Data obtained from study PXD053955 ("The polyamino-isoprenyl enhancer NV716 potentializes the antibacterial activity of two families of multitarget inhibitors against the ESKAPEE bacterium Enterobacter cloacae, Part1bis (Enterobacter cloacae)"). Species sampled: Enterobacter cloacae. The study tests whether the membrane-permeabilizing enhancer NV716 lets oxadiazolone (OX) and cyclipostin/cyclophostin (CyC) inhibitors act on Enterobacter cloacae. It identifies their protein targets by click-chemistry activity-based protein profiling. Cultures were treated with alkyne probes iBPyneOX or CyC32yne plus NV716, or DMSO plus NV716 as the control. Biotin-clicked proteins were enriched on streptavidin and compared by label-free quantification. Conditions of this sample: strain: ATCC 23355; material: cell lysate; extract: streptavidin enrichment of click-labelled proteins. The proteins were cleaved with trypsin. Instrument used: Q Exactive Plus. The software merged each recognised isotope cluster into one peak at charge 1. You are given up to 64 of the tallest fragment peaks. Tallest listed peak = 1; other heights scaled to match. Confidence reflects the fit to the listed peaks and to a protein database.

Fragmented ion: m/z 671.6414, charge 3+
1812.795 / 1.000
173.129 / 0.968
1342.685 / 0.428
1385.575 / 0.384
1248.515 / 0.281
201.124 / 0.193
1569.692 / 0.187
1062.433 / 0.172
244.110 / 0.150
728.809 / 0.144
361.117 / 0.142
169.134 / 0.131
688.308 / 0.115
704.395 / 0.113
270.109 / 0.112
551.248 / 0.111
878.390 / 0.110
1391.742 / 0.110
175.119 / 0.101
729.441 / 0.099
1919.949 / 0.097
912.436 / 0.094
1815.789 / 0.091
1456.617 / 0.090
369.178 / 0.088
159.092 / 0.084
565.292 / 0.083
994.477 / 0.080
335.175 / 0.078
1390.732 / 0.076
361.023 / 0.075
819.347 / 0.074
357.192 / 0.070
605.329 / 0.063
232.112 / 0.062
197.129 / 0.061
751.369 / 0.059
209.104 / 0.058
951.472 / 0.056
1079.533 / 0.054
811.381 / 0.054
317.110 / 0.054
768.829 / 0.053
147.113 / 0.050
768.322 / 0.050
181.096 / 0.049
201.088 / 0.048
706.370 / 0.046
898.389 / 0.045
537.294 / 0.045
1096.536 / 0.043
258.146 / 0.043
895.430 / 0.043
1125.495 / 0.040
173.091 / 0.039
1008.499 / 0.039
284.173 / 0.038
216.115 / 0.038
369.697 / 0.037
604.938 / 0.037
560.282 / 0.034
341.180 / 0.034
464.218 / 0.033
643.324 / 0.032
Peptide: TVGWIAHWNEMHSEGMK, very strong, 99%
Modifications: none
Monoisotopic mass: 2011.9033 Da
Error: -0.5 ppm
Intensity explained: 60%
Backbone bonds with an ion: 13 of 16
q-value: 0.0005
Measured neutral mass: 2011.902 Da
Order not fixed by the main ion series: T1-V2, N9-E10, G15-M16
Assigned peaks: 147.113: y1 | 159.092: Imm-W | 173.129: a2 | 201.124: b2 | 209.104: internal AH | 216.115: internal GW-CO | 244.110: internal GW | 258.146: b3 | 335.175: y3 | 357.192: internal GWI | 464.218: y4 | 551.248: y5 | 604.938: y15³⁺ | 688.308: y6 | 728.809: y12²⁺ | 819.347: y7 | 878.390: y14²⁺ | 898.389: y15-NH3²⁺ | 1062.433: y9 | 1248.515: y10 | 1385.575: y11 | 1456.617: y12 | 1569.692: y13 | 1812.795: y15